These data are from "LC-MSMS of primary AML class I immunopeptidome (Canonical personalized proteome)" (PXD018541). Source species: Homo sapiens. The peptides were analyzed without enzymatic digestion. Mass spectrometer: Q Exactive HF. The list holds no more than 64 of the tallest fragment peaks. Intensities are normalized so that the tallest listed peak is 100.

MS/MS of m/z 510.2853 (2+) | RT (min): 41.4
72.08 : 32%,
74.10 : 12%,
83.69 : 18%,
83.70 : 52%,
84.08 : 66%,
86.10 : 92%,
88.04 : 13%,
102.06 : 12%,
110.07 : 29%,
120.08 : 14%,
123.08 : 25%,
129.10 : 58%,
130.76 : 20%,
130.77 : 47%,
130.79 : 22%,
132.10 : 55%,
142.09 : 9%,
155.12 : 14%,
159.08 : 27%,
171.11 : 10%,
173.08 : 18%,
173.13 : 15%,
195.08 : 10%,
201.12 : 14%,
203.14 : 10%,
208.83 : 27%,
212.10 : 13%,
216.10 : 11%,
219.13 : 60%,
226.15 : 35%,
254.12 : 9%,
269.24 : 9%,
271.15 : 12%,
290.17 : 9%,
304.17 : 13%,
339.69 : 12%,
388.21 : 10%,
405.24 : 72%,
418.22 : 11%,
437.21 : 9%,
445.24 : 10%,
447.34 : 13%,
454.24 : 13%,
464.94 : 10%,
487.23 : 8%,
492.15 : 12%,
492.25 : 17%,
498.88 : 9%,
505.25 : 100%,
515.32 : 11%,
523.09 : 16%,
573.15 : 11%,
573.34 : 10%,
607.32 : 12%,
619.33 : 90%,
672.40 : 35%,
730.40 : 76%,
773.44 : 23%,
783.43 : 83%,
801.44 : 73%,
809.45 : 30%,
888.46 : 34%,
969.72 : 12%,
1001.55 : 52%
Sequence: NRFSPKASL [99%]
PTMs: none; Chemical formula: C45H74N14O13; Calculated mass: 1018.5560 Da; Bonds covered: 6 of 8
Peaks accounted for: 505.25: b4 | 86.10: immonium L/I | 783.43: b7-H2O | 730.40: b6 | 801.44: b7 | 84.08: immonium K-NH3 | 219.13: y2 | 132.10: y1 | 888.46: b8 | 773.44: a7 | 120.08: immonium F | 201.12: y2-H2O | 271.15: b2 | 418.22: b3 | 515.32: y5 | 254.12: b2-NH3 | 290.17: y3 | 487.23: b4-H2O